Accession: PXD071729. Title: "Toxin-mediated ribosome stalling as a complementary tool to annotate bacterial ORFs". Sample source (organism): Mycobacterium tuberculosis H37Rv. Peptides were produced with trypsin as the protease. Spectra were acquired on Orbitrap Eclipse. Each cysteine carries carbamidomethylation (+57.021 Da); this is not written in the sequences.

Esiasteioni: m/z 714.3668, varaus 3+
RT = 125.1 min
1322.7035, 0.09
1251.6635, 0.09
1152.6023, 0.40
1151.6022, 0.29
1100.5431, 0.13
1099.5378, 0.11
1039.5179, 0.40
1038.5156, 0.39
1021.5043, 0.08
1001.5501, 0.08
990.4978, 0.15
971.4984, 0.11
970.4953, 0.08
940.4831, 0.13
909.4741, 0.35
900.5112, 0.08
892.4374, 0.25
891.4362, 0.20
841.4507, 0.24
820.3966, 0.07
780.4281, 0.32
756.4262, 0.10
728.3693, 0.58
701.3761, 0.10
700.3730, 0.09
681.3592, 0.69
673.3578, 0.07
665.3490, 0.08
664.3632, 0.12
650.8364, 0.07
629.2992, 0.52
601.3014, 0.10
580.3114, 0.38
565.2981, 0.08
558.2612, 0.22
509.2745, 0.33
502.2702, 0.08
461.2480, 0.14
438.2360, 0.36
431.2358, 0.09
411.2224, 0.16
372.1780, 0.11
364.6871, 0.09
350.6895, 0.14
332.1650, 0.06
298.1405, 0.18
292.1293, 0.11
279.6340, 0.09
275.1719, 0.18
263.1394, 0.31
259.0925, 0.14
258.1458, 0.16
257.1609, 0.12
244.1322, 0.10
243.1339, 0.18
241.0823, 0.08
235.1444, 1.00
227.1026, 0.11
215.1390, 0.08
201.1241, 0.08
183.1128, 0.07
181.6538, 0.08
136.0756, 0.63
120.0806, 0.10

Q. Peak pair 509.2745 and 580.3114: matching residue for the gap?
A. The match is alanine (A): gap 71.0369, residue mass 71.0371.

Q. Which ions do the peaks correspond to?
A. a2 (235.1444), y6 (681.3592), immonium Y (136.0756), int(PEALM[+15.9949]A) (629.2992), y9 iso1 (1039.5179), y10 iso1 (1152.6023), y9 (1038.5156), y5 (580.3114), y3 (438.2360), y8 (909.4741), y4 (509.2745), y7 (780.4281), b2 (263.1394), y10 (1151.6022), y8-NH3 (892.4374), int(PEALM[+15.9949]) (558.2612), b8 (891.4362), int(IE) (243.1339), int(PEA) (298.1405), y2 (275.1719), int(PEAL) (411.2224), y2-NH3 (258.1458), b9 (990.4978), int(EE) (259.0925), y2-H2O (257.1609), int(YQ) (292.1293), int(IEE) (372.1780), int(PE) (227.1026), int(TAA) (244.1322), int(LM[+15.9949]AV) (431.2358), int(IE-CO) (215.1390), int(VT) (201.1241), int(EE-H2O) (241.0823), b6 (673.3578), b7 (820.3966), int(VT-H2O) (183.1128), int(ALM[+15.9949]) (332.1650)

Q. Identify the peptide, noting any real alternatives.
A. YVPEALM[+15.9949]AVIEEVTAAYQK, probability 0.99

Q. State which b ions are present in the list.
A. b2, b6, b7, b8 and b9.